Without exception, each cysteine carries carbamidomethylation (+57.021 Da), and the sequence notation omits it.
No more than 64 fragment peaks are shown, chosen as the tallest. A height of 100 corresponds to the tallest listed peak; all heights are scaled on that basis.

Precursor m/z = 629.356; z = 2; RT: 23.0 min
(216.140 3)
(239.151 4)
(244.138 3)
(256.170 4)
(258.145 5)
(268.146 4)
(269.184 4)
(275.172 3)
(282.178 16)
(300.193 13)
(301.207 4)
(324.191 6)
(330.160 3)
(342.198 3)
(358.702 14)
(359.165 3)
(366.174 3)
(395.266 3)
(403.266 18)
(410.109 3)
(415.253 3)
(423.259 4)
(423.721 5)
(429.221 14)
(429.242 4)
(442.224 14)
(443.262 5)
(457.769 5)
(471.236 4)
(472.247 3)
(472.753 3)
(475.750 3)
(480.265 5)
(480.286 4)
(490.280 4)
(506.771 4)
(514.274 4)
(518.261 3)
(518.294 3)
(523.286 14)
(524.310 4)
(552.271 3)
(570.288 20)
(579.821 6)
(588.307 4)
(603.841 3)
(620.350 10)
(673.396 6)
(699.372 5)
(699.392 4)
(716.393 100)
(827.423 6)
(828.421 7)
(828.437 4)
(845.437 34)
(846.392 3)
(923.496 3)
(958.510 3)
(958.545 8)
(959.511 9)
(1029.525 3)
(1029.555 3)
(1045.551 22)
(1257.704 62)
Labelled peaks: 275.172 is y2; 403.266 is y3; 518.294 is y4; 716.393 is y6; 358.702 is y6²⁺; 845.437 is y7; 958.510 is y8; 1045.551 is y9; 523.286 is y9²⁺; 579.821 is y10²⁺; 300.193 is b3; 258.145 is y2-NH3; 699.372 is y6-NH3; 827.423 is y7-H2O; 828.421 is y7-NH3; 514.274 is y9-H2O²⁺; 282.178 is b3-H2O; 395.266 is b4-H2O; 524.310 is b5-H2O; 620.350 is precursor-H2O²⁺; 1257.704 is precursor; 570.288 is int(PTDKQ)
Proposed peptide: VLSLEPTDKQK
Probability correct: 0.99
Modifications: none | Calculated mass: 1256.6976 Da | Share of listed intensity explained: 66% | Cleavages seen: 8 of 10 | From protein: Tetratricopeptide repeat family protein (CCNA_01396, A0A0H3C996) | Position in protein: 541-551 | Organism: Caulobacter vibrioides | Residues the ladder does not order: P6-T7, Q10-K11

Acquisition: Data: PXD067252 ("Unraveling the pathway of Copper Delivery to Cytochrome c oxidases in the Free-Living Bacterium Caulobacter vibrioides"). Taxon: Caulobacter vibrioides NA1000. Recorded for this sample: strain: NA1000; material: whole cells. Digestion: trypsin. Instrument used: timsTOF Pro.